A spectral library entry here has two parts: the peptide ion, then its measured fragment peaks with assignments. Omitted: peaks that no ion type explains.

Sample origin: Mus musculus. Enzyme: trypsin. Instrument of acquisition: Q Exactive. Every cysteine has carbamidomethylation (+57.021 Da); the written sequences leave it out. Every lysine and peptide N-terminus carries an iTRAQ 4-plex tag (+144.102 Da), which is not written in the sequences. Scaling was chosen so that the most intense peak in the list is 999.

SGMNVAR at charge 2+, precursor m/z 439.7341
104.053	101	imm M
112.087	112	imm R-NH3
145.108	662	whole tag
158.092	291	y1-NH3
175.119	999	y1
204.146	176	a1
229.129	131	y2-NH3
232.140	197	b1
246.156	219	y2
289.163	95	b2
303.111	123	internal GMN
392.210	111	a3
420.203	200	b3
442.240	156	y4-NH3
459.268	227	y4
534.246	909	b4
605.320	127	a5
633.315	166	b5
647.329	391	y6
704.354	87	b6
Match probability: 0.99

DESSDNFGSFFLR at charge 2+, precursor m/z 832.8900
120.081	879	imm F
145.109	165	whole tag
158.092	216	y1-NH3
175.119	929	y1
233.165	160	internal FL-CO
260.136	999	b1
261.159	92	internal FL
267.149	105	internal FF-CO
271.177	267	y2-NH3
274.118	172	internal FGS-H2O
288.202	126	y2
292.129	104	internal FGS
295.144	117	internal FF
361.184	356	a2
389.180	297	b2
418.246	168	y3-NH3
435.272	143	y3
448.216	178	a3
458.200	134	b3-H2O
476.212	191	b3
545.234	88	b4-H2O
563.243	108	b4
582.341	85	y4
678.270	515	b5
726.393	303	y6
792.312	340	b6
856.431	72	y7-NH3
873.464	233	y7
939.377	159	b7
969.495	87	y8-H2O
970.486	143	y8-NH3
987.504	762	y8
1065.432	246	b9-H2O
1083.439	127	b9
1102.530	152	y9
1189.557	263	y10
1258.585	84	y11-H2O
1276.596	280	y11
1387.636	89	y12-H2O
1405.640	151	y12
Match probability: 0.99

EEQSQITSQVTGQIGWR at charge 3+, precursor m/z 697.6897
101.071	160	imm Q
145.109	148	whole tag
158.092	103	y1-NH3
159.092	110	imm W
175.119	492	y1
197.128	93	internal IT-H2O
198.087	108	internal QS-H2O
215.139	82	internal IT
216.098	247	internal QS
244.108	91	internal GW
274.152	127	b1
287.135	146	internal TGQ
344.172	99	y2-NH3
361.198	80	y2
401.193	86	y3-NH3
403.195	179	b2
418.219	222	y3
514.276	79	y4-NH3
531.255	461	b3
531.305	140	y4
600.274	223	b4-H2O
618.285	263	b4
659.362	130	y5
716.385	480	y6
718.344	120	a5
728.333	376	b5-H2O
746.344	971	b5
817.432	999	y7
916.502	404	y8
942.467	81	b7-H2O
1044.558	153	y9
1131.593	175	y10
1232.636	114	y11
Match probability: 0.99